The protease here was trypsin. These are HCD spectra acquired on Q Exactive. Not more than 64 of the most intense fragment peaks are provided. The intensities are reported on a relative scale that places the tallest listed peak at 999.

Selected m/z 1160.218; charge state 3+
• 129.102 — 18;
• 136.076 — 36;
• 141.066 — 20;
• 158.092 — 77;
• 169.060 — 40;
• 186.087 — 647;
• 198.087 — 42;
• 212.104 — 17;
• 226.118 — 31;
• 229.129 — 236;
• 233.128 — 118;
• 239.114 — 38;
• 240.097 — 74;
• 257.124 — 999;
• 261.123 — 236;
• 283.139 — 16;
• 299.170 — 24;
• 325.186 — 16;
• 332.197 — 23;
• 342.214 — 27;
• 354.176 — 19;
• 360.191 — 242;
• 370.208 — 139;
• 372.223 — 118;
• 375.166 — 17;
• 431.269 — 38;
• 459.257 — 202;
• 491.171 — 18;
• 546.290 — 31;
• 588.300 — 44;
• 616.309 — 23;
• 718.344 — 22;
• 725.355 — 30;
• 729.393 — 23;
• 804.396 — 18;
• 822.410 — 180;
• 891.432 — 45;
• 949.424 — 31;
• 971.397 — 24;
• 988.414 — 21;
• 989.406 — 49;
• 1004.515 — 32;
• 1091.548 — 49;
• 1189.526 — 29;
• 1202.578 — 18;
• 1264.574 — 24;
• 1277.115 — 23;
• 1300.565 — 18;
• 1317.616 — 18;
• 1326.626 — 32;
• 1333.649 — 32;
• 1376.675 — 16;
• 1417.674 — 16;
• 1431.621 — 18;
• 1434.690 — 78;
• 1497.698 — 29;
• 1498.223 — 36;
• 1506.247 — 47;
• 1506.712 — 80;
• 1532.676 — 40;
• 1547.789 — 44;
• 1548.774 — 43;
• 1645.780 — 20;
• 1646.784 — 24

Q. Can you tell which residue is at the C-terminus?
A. Lysine, i.e. K.

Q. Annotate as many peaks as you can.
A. [(372.22, "y3"), (459.26, "y4"), (588.30, "y5"), (725.36, "y6"), (822.41, "y7"), (989.41, "y8"), (1189.53, "y10"), (1431.62, "y12"), (1532.68, "y13"), (1506.71, "y27^2+"), (186.09, "b2"), (257.12, "b3"), (370.21, "b4"), (729.39, "b7"), (129.10, "y1-H2O"), (354.18, "y6-H2O^2+"), (804.40, "y7-H2O"), (891.43, "y8-H3PO4"), (971.40, "y8-H2O"), (1004.52, "y9-H3PO4"), (1091.55, "y10-H3PO4"), (1300.57, "y11-NH3"), (1333.65, "y12-H3PO4"), (1434.69, "y13-H3PO4"), (1547.79, "y14-H3PO4"), (1277.12, "y24-H3PO4^2+"), (1326.63, "y25-H3PO4^2+"), (1497.70, "y27-H2O^2+"), (1506.25, "y28-H3PO4^2+"), (169.06, "b2-NH3"), (239.11, "b3-H2O"), (240.10, "b3-NH3"), (158.09, "a2"), (229.13, "a3"), (342.21, "a4"), (226.12, "internal-PQ"), (233.13, "internal-PY-CO"), (261.12, "internal-PY"), (360.19, "internal-PYV"), (546.29, "internal-PYVVS"), (136.08, "immonium Y")]

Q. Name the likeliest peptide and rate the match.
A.
#1 NAALPYVVSSNSDSIDTVITNQSIS[+79.9663]PHESPQK | near certain

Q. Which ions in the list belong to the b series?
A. b2, b3, b4 and b7.

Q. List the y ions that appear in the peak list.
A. y3, y4, y5, y6, y7, y8, y10, y12, y13 and y27.